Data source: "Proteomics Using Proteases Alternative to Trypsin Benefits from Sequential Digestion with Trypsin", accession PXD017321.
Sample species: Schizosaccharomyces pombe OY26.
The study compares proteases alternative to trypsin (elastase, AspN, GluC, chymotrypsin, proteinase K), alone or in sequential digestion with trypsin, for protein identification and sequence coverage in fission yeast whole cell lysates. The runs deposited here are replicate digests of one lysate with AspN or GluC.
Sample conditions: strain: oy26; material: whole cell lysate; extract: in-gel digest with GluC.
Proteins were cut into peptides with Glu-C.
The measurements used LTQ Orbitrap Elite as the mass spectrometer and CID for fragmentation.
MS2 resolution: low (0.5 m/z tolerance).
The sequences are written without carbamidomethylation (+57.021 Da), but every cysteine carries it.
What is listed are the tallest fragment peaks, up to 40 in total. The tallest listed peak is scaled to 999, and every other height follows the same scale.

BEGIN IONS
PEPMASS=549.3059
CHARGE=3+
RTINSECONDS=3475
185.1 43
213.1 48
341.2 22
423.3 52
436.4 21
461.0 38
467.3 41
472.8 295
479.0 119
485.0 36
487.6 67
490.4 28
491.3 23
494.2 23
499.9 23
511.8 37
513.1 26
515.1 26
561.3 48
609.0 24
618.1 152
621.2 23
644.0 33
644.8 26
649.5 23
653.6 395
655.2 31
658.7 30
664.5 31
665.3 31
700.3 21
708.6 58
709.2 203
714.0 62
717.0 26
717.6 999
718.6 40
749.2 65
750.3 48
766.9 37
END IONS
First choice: LVQANFQRAQTKIE, high
Mods: none
Monoisotopic mass: 1644.8948 Da
Error: +0.7 ppm
Cleavages seen: 6 of 13
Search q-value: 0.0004
Order not fixed by the main ion series: N5-Q7, R8-Q10, T11-E14
Ion assignments:
mz,ion
490.4,y4
423.3,y7^2 +RAQ
618.1,y10^2 +NFQ
653.6,y11^2 +A
717.6,y12^2 +Q
766.9,y13^2 +V
213.1,b2 +LV
341.2,b3 +Q
709.2,y12-NH3^2
472.8,y12-H2O^3
185.1,a2